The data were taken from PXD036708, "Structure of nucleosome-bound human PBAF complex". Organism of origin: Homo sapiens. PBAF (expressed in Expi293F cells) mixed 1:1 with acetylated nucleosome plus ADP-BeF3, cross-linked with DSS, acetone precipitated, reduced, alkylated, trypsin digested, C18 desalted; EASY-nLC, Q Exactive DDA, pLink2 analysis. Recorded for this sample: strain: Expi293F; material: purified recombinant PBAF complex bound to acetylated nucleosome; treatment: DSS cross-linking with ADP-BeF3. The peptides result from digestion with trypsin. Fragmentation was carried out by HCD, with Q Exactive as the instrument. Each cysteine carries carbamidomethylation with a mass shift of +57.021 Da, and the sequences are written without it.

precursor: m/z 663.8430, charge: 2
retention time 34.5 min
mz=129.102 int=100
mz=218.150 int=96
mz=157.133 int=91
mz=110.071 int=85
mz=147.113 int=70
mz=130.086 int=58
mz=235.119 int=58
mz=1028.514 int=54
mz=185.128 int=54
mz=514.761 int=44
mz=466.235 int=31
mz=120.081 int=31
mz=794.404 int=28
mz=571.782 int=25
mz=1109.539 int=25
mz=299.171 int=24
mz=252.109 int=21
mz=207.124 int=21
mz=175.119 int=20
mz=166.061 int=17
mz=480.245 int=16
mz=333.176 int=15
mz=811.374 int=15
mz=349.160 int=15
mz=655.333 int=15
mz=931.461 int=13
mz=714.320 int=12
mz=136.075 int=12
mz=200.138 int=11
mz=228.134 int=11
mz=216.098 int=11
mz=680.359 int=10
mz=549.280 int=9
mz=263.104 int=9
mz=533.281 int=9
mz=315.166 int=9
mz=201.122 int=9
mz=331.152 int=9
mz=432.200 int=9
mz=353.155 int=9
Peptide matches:
#1 ALNPHNTVFDAK	99%
Modified residues: none
Elemental formula: C59H91N17O18
Theoretical neutral mass: 1325.6728 Da
Precursor error: -1.0 ppm
Explained intensity: 92%
Bonds covered: 9 of 11
Measured neutral mass: 1325.671 Da
Assigned peaks:
mz=129.102 int=100 y1-H2O
mz=218.150 int=96 y2
mz=157.133 int=91 a2
mz=110.071 int=85 imm H
mz=147.113 int=70 y1
mz=130.086 int=58 y1-NH3
mz=235.119 int=58 int PH
mz=1028.514 int=54 y9
mz=185.128 int=54 b2
mz=514.761 int=44 y9(2+)
mz=466.235 int=31 y8(2+)
mz=120.081 int=31 imm F
mz=794.404 int=28 y7
mz=571.782 int=25 y10(2+)
mz=1109.539 int=25 b10
mz=299.171 int=24 b3
mz=252.109 int=21 int HN
mz=207.124 int=21 int PH-CO
mz=175.119 int=20 none
mz=166.061 int=17 none
mz=480.245 int=16 y4
mz=333.176 int=15 y3
mz=811.374 int=15 none
mz=349.160 int=15 int NPH
mz=655.333 int=15 parent-NH3(2+)
mz=931.461 int=13 y8
mz=714.320 int=12 none
mz=136.075 int=12 none
mz=200.138 int=11 y2-H2O
mz=228.134 int=11 int LN
mz=216.098 int=11 int NT
mz=680.359 int=10 y6
mz=549.280 int=9 int PHNTV
mz=263.104 int=9 int FD
mz=533.281 int=9 b5
mz=315.166 int=9 y3-H2O
mz=201.122 int=9 y2-NH3
mz=331.152 int=9 none
mz=432.200 int=9 none
mz=353.155 int=9 int HNT